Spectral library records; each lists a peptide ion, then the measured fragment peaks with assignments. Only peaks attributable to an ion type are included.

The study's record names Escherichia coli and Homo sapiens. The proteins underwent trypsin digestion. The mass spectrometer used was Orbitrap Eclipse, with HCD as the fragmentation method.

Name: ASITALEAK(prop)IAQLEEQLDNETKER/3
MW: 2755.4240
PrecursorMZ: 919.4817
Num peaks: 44
157.133 20 internal-AL-CO
173.091 20 internal-TA
175.118 34 y1
185.128 16 internal-AL
197.128 19 internal-IT-H2O
215.138 29 internal-IT
243.133 18 internal-LE
254.149 55 b3-H2O
256.165 33 internal-AK(prop)
268.165 21 internal-ITA-H2O
286.176 20 internal-ITA
304.161 16 y2
313.186 15 internal-IAQ
355.197 56 b4-H2O
367.197 31 internal-EAK(prop)-H2O
369.249 30 internal-AK(prop)I
373.208 42 b4
385.207 58 internal-EAK(prop)
426.234 63 b5-H2O
444.245 28 b5
498.291 31 internal-LEAK(prop)
533.303 22 y4
539.319 22 b6-H2O
776.388 56 y6
851.914 58 y14++
891.416 44 y7
908.457 51 y15++
1000.515 58 y16++
1004.500 41 y8
1036.035 100 y17++
1091.551 16 y18-H2O++
1092.052 29 y18-NH3++
1100.556 97 y18++
1132.556 36 y9
1157.099 96 y19++
1192.618 70 y20++
1243.140 67 y21++
1261.599 52 y10
1390.641 74 y11
1503.723 59 y12
1614.755 16 y13-NH3
1631.780 33 y13
1702.817 61 y14
1815.896 17 y15
Estimated confidence: good, 90%

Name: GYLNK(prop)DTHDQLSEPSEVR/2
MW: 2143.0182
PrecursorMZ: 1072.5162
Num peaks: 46
136.076 7 imm(Y)
175.119 18 y1
193.097 14 a2
221.092 8 b2
228.134 5 internal-LN
274.187 33 y2
299.172 6 internal-NK(prop)
300.155 5 internal-K(prop)D
334.177 9 b3
403.230 4 y3
412.255 4 internal-LNK(prop)
414.198 7 internal-NK(prop)D
570.287 6 y5-NH3
587.315 100 y5
632.342 11 b5
648.819 4 y11++
699.335 6 y12++
716.357 13 y6
803.389 35 y7
848.412 5 b7
848.908 7 y14++
896.928 5 y15-H2O++
905.932 17 y15++
916.473 26 y8
957.483 4 a8
962.477 14 y16++
967.458 5 b8-H2O
985.474 6 b8
1027.505 14 y9-NH3
1044.530 37 y9
1063.512 22 p-H2O++
1100.498 11 b9
1159.559 42 y10
1228.561 14 b10
1296.617 34 y11
1313.648 5 a11
1341.643 14 b11
1397.663 31 y12
1410.667 5 b12-H2O
1428.674 6 b12
1512.693 34 y13
1529.719 5 a13
1539.709 7 b13-H2O
1557.722 16 b13
1696.820 6 y14
1810.860 5 y15
Estimated confidence: good, 90%